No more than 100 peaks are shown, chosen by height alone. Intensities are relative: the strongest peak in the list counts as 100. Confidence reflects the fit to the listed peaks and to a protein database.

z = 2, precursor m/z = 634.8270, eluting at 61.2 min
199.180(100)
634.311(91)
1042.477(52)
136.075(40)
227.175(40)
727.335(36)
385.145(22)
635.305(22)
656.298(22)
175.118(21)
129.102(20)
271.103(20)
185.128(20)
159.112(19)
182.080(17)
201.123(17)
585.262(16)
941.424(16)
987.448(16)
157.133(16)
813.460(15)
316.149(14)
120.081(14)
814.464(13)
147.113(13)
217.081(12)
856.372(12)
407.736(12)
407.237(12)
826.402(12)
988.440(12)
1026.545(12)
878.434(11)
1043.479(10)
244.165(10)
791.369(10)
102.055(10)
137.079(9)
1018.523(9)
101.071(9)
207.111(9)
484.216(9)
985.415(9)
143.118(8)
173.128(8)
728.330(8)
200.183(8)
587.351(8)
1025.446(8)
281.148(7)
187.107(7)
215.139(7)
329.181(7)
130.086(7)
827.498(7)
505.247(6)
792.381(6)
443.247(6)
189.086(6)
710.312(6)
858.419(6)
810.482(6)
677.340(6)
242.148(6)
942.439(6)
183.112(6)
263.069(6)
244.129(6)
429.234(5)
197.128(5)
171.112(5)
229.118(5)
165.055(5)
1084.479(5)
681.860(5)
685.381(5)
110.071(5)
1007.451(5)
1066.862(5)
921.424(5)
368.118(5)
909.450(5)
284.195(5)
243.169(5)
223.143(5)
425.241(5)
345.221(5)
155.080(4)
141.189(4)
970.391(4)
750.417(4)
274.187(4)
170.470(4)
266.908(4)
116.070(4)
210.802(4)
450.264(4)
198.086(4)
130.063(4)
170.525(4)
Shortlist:
- LITDVAATVNHD (confidence 99%)
Modified residues: none | Molecular formula: C54H89N15O20 | Precursor error: -1.1 ppm | Explained intensity: 36% | Backbone bonds with an ion: 9 of 11 | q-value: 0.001 | Organism: Marchantia polymorpha | Measured neutral mass: 1267.639 Da | Peptide ends: one end was not made by the enzyme | Residues whose order the peaks leave open: H11-D12
Ion assignments: 110.071 imm(H) | 199.180 a2 | 200.183 a2 iso1 | 227.175 b2 | 242.148 VAA internal | 244.129 AAT internal | 271.103 y2 | 316.149 TDV internal | 368.118 y3-NH3 | 385.145 y3 | 425.241 b4-H2O | 429.234 ITDV internal | 443.247 b4 | 484.216 y4 | 585.262 y5 | 656.298 y6 | 710.312 y7-NH3 | 727.335 y7 | 826.402 y8 | 941.424 y9 | 1025.446 y10-NH3 | 1042.477 y10 | 1043.479 y10 iso1

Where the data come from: Origin (species): Marchantia polymorpha. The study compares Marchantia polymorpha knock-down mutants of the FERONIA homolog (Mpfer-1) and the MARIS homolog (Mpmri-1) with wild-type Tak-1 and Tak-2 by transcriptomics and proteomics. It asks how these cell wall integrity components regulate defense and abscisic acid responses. Proteolysis: trypsin. Measured on Q Exactive Plus (HCD).